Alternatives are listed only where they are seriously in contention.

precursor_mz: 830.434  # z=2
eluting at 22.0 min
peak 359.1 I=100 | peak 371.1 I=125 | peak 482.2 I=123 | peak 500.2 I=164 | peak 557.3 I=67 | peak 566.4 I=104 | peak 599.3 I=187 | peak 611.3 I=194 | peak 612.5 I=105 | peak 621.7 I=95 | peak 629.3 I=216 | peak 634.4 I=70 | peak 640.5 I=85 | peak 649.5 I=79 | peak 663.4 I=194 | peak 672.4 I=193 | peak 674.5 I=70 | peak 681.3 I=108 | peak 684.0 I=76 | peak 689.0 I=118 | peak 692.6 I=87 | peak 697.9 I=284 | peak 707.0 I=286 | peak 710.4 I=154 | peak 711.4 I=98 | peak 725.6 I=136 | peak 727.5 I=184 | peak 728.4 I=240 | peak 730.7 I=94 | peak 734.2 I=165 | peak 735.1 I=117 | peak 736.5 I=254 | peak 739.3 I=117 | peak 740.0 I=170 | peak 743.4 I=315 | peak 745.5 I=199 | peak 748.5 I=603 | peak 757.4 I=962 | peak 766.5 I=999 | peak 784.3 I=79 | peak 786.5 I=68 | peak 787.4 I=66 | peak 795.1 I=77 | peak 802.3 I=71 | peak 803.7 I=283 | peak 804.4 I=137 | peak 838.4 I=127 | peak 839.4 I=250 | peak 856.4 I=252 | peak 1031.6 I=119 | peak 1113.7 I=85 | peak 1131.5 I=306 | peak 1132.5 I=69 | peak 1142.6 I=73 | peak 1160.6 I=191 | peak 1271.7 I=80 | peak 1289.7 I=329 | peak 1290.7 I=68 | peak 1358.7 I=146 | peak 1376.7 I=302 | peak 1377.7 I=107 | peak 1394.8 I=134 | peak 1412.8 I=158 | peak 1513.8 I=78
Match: GLETKFKQVEESHK - 0.99
Elemental formula: C73H118N20O24
Bonds covered: 10 of 13
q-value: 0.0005
Protein match: Noelin (Olfm1, O88998)
Position in protein: 131-144
Protein's organism: Mus musculus
Neutral mass: 1658.853 Da
Peak annotations: 371.1 (y3); 482.2 (y4-H2O); 500.2 (y4); 557.3 (y9-H2O++); 566.4 (y9++); 611.3 (y5-H2O); 629.3 (y5); 689.0 (b12++); 710.4 (y6-H2O); 728.4 (y6); 736.5 (y12-H2O++); 745.5 (y12++); 748.5 (b13-H2O++); 757.4 (b13++); 786.5 (b7-H2O); 802.3 (y13++); 838.4 (y7-H2O); 839.4 (y7-NH3); 856.4 (y7); 1031.6 (b9); 1131.5 (y9); 1132.5 (y9 M+1); 1142.6 (b10-H2O); 1160.6 (b10); 1271.7 (b11-H2O); 1289.7 (b11); 1290.7 (b11 M+1); 1358.7 (b12-H2O); 1376.7 (b12); 1377.7 (b12 M+1); 1513.8 (b13)

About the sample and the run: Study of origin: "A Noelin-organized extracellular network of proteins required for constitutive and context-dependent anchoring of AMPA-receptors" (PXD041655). Organisms in this study: Mus musculus and Rattus norvegicus. Protein cleavage by trypsin. Fragment ions were generated by CID. The fragment scans are low resolution (about ±0.5 m/z).